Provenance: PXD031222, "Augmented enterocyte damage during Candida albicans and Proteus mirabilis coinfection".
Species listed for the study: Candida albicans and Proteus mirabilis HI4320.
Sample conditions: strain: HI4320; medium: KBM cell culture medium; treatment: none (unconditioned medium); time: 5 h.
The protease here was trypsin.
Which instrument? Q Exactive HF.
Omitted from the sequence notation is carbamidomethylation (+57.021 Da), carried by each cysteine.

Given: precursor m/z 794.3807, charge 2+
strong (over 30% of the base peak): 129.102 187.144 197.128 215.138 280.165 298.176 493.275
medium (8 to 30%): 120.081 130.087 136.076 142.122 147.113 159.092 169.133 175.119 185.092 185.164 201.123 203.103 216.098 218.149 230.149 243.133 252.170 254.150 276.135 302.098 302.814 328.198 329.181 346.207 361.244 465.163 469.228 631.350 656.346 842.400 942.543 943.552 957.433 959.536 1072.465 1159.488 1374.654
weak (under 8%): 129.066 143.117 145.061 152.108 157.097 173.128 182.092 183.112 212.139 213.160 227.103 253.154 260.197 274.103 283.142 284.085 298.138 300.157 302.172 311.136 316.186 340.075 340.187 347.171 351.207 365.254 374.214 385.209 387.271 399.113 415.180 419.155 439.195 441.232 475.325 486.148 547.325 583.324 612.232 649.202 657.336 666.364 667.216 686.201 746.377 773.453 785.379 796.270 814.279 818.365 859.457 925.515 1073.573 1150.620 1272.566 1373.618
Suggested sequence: ITTLSDN(deam)GEYFQAK
How sure: 99%
PTMs: deamidation on N7 | Formula: C70H106N16O26 | Mass error: +0.3 ppm | Explained intensity: 60% | Bonds covered: 12 of 13 | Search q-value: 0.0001 | Protein: Lon protease (lon, B4EU55) | Residues the ladder does not order: I1-T2
Peak labels: 147.113: y1+, 218.149: y2+, 346.207: y3+, 493.275: y4+, 656.346: y5+, 785.379: y6+, 842.400: y7+, 957.433: y8+, 1072.465: y9+, 1159.488: y10+, 1272.566: y11+, 1373.618: y12+, 215.138: b2+, 316.186: b3+, 129.102: y1-H2O+, 130.087: y1-NH3+, 201.123: y2-NH3+, 328.198: y3-H2O+, 329.181: y3-NH3+, 197.128: b2-H2O+, 298.176: b3-H2O+, 187.144: a2+, 185.092: int(TT-H2O), 203.103: int(TT), 276.135: int(FQ), 283.142: int(YF-CO), 284.085: int(N(deam)GE-H2O), 302.098: int(N(deam)GE), 302.172: int(TLS), 311.136: int(YF), 347.171: int(FQA), 439.195: int(YFQ), 465.163: int(N(deam)GEY), 120.081: immonium F, 136.076: immonium Y